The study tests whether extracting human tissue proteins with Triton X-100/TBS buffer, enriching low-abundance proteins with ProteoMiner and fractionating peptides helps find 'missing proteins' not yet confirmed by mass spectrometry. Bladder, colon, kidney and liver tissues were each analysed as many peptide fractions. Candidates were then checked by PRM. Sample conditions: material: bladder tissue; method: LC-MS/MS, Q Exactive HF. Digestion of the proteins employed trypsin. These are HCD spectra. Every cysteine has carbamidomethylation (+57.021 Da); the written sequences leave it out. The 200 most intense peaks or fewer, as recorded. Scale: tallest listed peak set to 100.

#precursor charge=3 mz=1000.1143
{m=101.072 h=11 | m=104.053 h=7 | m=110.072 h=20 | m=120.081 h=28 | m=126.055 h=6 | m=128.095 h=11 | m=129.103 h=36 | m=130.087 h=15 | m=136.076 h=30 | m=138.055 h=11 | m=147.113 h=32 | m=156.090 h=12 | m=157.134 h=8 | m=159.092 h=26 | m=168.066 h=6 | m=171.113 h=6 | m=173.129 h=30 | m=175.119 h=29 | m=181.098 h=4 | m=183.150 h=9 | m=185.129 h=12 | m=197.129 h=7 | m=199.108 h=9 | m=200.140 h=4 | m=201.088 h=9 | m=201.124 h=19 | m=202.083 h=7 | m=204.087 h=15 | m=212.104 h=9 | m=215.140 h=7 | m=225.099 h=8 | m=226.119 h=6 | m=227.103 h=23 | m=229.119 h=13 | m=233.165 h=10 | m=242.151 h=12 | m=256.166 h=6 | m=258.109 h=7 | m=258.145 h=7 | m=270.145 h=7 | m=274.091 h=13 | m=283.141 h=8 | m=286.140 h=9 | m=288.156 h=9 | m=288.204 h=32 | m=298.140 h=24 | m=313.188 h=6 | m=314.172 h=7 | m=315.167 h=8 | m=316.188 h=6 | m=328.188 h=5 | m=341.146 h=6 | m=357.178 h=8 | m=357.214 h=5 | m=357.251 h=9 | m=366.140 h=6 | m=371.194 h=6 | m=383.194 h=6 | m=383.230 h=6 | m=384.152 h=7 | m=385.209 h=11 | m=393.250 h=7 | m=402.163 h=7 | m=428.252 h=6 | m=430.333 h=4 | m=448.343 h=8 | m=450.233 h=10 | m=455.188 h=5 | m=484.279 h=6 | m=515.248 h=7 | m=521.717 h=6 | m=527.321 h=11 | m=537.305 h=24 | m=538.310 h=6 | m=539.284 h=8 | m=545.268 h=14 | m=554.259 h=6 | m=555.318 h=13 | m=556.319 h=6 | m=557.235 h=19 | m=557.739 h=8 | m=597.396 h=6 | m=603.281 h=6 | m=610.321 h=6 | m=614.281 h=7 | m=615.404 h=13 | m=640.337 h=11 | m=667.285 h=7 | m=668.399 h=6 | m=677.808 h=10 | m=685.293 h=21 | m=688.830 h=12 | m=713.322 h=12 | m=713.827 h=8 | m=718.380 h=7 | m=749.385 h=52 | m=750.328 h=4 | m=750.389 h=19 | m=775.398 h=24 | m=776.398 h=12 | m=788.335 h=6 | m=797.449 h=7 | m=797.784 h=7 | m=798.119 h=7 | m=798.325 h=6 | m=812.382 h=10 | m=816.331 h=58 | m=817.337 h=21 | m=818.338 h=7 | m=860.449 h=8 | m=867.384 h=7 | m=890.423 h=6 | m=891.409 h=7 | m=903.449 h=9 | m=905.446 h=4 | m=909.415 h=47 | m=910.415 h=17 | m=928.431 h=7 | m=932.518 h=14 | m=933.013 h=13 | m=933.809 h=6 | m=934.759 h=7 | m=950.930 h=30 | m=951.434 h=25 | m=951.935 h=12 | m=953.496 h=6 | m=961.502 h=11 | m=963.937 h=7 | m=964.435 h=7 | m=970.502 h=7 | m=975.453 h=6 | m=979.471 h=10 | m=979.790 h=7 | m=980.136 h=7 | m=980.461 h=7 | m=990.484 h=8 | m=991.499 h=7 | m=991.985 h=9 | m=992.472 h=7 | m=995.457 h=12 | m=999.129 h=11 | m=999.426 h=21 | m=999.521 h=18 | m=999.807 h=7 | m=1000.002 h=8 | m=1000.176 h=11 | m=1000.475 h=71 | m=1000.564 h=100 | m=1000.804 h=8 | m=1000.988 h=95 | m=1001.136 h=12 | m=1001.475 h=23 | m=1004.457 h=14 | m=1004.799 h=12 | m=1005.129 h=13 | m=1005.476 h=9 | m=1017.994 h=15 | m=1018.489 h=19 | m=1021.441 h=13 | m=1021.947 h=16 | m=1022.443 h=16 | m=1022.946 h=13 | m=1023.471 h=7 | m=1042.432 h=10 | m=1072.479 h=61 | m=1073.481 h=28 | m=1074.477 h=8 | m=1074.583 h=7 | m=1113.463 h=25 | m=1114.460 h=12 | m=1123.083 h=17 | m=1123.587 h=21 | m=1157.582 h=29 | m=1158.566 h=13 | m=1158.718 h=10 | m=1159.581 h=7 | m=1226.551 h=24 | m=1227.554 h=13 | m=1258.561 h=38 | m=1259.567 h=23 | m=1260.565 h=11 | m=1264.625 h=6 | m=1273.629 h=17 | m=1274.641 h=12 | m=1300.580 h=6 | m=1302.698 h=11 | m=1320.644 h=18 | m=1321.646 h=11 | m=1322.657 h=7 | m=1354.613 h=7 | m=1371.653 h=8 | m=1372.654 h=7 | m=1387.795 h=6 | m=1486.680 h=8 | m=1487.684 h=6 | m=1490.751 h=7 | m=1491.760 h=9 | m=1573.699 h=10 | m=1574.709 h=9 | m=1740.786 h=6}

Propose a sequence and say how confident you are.
#1 SHGSTSQMPEALQASDLWYCPDGSFVK, very strong, 99%

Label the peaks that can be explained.
y9 (1072.48); b8 (816.33); y7 (749.39); y8 (909.42); y10 (1258.56); y1-H2O (129.10); y1 (147.11); Imm-Y (136.08); y9 isotope (1073.48); Imm-F (120.08); Imm-W (159.09); b11 (1113.46); internal-PEA (298.14); b12 (1226.55); y5 (537.31); y10 isotope (1259.57); internal-PE (227.10); b8 isotope (817.34); b7 (685.29); Imm-H (110.07); y7 isotope (750.39); internal-DL-CO (201.12); b6 (557.24); y8 isotope (910.42); y1-NH3 (130.09); b12 isotope (1227.55); internal-DL (229.12); internal-AL (185.13); b14^2+ (713.32); internal-LQ (242.15); b11 isotope (1114.46); Imm-Q (101.07); y10 2nd isotope (1260.57); b13^2+ (677.81); y13 (1573.70); b10 (1042.43); y13 isotope (1574.71); internal-EA (201.09); internal-PE-CO (199.11); y11 (1371.65); y9 2nd isotope (1074.48); internal-PEALQ (539.28); y12 (1486.68); b2 (225.10); internal-AL-CO (157.13); b14^2+ isotope (713.83); b7-H2O (667.29); b8 2nd isotope (818.34); Imm-M (104.05); internal-QASD (402.16); y3 (393.25); y8-H2O (891.41); y3^2+ (197.13); b18^2+ (963.94); y11 isotope (1372.65); b13 (1354.61); b18^2+ isotope (964.44); internal-EAL (314.17); b8-H2O (798.33); y12 isotope (1487.68); b17 (1740.79); internal-PEALQA (610.32); internal-ALQ (313.19); a8 (788.34); internal-PDGSFV (603.28); y5 isotope (538.31); b10^2+ (521.72)